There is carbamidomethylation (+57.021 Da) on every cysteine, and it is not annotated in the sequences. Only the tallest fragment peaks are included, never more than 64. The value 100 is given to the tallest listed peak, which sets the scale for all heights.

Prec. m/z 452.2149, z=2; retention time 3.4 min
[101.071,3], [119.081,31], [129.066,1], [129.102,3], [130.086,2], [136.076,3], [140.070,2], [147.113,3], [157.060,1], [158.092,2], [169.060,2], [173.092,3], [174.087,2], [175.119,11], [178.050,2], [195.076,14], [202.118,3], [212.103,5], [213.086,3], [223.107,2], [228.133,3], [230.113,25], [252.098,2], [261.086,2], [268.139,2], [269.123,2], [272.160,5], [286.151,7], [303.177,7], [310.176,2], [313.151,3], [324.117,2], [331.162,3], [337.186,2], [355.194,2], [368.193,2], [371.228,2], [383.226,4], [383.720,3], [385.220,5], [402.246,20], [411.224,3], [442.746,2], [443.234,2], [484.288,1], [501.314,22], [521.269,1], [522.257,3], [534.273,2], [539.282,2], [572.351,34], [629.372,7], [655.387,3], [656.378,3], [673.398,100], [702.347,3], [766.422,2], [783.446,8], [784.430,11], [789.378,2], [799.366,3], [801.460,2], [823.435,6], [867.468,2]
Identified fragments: y1 +K = 147.11 | y2 +Y = 310.18 | y3 +T = 411.22 | y4 +Q = 539.28 | y5 +Y = 702.35 | y6 +S = 789.38 | y1-H2O = 129.10 | y1-NH3 = 130.09 | y4-H2O = 521.27 | y4-NH3 = 522.26 | a2 = 174.09 | immonium Q = 101.07 | immonium Y = 136.08
Putative peptide: NSYQTYK - 0.90
Modified residues: none | Error: +2.0 ppm | Measured neutral mass: 902.415 Da | Residues the ladder does not order: none
Likely also present: TQTAVVQR [z=2] - y1 = 175.12 | b2 = 230.11 | y2 = 303.18 | b3 = 331.16 | y3 = 402.25 | y4 = 501.31 | y5 = 572.35 | y6 = 673.40 | y7 = 801.46

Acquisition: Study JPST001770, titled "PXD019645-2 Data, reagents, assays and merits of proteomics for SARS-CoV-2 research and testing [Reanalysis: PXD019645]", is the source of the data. The digest was prepared with trypsin. The mass spectrometer used for acquisition was Orbitrap Fusion Lumos.